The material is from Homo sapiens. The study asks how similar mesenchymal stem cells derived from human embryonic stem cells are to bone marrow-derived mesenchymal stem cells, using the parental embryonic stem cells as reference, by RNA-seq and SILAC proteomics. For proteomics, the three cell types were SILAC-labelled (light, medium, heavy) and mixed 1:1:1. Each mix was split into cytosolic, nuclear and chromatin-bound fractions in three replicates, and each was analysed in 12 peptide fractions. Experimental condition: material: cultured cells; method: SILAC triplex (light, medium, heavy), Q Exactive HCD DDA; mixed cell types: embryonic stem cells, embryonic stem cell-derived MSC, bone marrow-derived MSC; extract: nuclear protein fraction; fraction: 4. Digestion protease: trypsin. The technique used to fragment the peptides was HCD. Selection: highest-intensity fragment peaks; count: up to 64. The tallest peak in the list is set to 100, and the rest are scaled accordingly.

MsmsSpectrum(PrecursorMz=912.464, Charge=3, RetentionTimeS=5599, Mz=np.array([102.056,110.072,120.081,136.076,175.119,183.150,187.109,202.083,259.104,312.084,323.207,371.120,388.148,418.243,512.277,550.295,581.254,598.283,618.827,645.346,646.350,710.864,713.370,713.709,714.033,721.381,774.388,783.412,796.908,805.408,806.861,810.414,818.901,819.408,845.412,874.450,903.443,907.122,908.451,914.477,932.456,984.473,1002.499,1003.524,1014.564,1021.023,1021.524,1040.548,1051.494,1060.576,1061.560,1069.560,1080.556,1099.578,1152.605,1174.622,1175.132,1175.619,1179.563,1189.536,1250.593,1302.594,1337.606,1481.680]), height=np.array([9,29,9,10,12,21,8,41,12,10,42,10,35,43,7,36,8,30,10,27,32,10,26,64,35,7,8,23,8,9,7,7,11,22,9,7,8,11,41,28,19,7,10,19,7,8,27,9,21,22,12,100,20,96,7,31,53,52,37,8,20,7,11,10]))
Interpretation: NSGEPLPPKPGPGSPSHPGALDLDGVSR
Assignment confidence: highly likely
PTMs: none
Molecular formula: C118H187N35O40
Source protein: SH3 and PX domain-containing protein 2B (SH3PXD2B, A1X283)
Taxon: Homo sapiens
Neutral mass: 2734.370 Da
Order not fixed by the main ion series: N1-S2, P5-L6, P8-K9, P10-S14, P15-S16, P18-A20, L21-D22, L23-D24, G25-S27
Peaks accounted for:
y(22)(2+)	1069.560
y(11)	1099.578
y(24)(2+)+i	1175.132
y(4)	418.243
internal PPK	323.207
b(2)	202.083
y(19)(2+)	908.451
b(25)-17(2+)	1179.563
y(11)(2+)	550.295
b(4)	388.148
y(6)	646.350
y(24)(2+)	1174.622
b(6)	598.283
imm. H	110.072
b(3)	259.104
y(1)	175.119
b(17)(2+)	818.901
b(4)-17	371.120
y(12)(2+)	618.827
y(14)(2+)	710.864
imm. E	102.056
b(6)-17	581.254
internal VS	187.109
b(8)-18	774.388
b(9)-17	903.443
y(21)(2+)	1021.023
y(8)	874.450